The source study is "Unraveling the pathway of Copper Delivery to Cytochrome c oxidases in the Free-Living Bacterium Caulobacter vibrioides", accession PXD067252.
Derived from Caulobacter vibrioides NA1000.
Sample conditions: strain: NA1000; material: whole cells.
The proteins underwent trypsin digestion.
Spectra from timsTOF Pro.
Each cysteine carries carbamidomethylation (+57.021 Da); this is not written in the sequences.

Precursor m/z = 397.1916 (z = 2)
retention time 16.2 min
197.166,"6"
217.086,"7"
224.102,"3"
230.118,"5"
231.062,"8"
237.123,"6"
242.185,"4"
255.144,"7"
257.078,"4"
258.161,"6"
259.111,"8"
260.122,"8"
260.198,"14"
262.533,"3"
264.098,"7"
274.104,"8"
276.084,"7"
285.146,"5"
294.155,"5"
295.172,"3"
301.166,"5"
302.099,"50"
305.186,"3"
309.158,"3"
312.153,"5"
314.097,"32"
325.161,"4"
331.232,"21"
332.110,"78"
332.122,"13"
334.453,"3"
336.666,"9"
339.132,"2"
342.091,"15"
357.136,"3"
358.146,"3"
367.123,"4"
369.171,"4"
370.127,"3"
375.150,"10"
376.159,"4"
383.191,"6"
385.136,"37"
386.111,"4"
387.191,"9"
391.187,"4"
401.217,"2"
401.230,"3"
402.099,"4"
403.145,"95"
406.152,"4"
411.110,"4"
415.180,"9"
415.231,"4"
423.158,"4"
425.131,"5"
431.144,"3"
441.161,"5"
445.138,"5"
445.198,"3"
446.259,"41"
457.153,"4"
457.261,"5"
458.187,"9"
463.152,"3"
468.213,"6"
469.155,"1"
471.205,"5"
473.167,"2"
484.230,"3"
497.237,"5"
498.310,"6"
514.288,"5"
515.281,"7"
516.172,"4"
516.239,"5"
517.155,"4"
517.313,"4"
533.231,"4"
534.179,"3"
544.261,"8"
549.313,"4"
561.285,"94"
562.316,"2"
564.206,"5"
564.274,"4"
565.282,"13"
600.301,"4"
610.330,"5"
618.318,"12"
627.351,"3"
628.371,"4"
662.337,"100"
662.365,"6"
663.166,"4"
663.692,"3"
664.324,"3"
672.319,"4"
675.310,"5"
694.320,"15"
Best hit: MTDDAIK
Confidence in the match: high, 99%
Molecular formula: C32H56N8O13S; Error: -0.1 ppm; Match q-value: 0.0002; Protein match: Ribosome-recycling factor (frr, B8GWS0); Location: 166-172; Protein's organism: Caulobacter vibrioides; Measured neutral mass: 792.369 Da; Residues the ladder does not order: I6-K7
Ions assigned:
242.19  y2-H2O
260.20  y2
302.10  DDA internal
314.10  TDD-H2O internal
331.23  y3
332.11  TDD internal
403.15  TDDA internal
415.18  DDAI internal
445.14  b4-H2O
446.26  y4
463.15  b4
516.17  b5-H2O
534.18  b5
544.26  y5-NH3
561.29  y5
662.34  y6